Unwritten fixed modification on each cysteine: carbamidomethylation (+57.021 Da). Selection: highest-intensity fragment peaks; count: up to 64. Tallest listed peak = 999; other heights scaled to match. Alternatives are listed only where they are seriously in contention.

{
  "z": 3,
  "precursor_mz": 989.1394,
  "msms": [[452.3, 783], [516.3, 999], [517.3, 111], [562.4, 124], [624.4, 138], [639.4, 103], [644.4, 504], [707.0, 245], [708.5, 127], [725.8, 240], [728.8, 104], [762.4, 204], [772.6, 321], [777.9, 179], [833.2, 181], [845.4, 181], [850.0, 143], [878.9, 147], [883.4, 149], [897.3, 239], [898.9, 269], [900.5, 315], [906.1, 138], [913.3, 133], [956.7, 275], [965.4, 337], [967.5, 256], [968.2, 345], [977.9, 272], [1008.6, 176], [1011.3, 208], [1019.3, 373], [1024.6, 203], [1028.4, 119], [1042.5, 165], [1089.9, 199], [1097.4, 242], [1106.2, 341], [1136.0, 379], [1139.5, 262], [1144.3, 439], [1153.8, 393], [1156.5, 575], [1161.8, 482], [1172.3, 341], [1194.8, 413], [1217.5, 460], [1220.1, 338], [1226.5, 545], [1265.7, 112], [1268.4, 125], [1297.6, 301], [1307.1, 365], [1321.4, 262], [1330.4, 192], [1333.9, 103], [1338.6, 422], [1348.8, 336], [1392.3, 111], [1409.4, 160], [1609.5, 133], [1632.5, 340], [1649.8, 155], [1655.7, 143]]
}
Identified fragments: {"y4+": 516.3, "y5+ +Q": 644.4, "y6+ +Q": 772.6, "y7+ +Q": 900.5, "y8+ +Q": 1028.4, "y9+ +Q": 1156.5, "y11++ +QQ": 707.0, "y14++ +QQQ": 898.9, "b8+": 913.3, "b11+ +QQQ": 1297.6, "b18++": 1097.4, "b19++ +Q": 1161.8, "y7-NH3+": 883.4, "y9-NH3+": 1139.5, "b6-H2O+": 639.4, "b17-H2O++ or b9-NH3+": 1024.6, "y4+ iso1": 517.3}
Match: GKSQQQQQQQQQQQQQQQQQPM[+15.9949]PR (long shot, 30%)

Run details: Sample origin: Homo sapiens. The sample: strain: MCF-7; material: cells; extract: immunoprecipitate, in-gel trypsin digest. Peptides were produced with trypsin as the protease. Low-resolution MS/MS; allow 0.5 m/z on fragment masses.